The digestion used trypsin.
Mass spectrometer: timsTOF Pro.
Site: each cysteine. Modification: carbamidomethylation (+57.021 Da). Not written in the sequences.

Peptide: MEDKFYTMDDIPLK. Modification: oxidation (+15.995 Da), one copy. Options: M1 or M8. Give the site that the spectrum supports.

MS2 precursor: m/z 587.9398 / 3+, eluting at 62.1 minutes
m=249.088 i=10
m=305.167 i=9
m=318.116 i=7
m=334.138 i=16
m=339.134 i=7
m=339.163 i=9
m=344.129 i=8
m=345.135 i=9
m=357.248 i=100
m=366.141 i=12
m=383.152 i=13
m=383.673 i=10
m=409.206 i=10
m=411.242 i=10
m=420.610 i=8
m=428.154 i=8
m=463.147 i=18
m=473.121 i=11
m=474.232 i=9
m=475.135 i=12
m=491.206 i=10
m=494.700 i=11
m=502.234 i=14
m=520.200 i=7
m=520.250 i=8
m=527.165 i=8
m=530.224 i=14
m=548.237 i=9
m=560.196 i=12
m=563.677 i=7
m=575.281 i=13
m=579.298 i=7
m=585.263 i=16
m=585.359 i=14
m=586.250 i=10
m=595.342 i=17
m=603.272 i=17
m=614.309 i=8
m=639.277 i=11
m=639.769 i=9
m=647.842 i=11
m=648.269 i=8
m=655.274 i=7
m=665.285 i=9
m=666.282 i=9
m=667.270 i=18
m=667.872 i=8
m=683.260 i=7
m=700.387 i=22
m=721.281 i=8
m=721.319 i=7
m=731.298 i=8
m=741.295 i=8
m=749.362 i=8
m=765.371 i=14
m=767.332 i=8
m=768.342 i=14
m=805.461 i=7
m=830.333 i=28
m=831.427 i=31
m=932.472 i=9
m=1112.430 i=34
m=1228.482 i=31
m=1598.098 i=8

The site turns out to be M1: M(+15.99)EDKFYTMDDIPLK. A fit to b(5) at 667.270, b(6) at 830.333 and y(7) at 831.427 is obtained with M1 and not with M8.

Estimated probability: 0.99
What each peak is: 357.248 y(3) | 585.359 y(5) | 700.387 y(6) | 831.427 y(7) | 932.472 y(8) | 520.200 b(4) | 667.270 b(5) | 334.138 b(5)^2 | 830.333 b(6) | 603.272 b(5)-CH4SO | 1228.482 b(10)-CH4SO | 249.088 a(2) | 639.277 a(5) | 463.147 int TMDD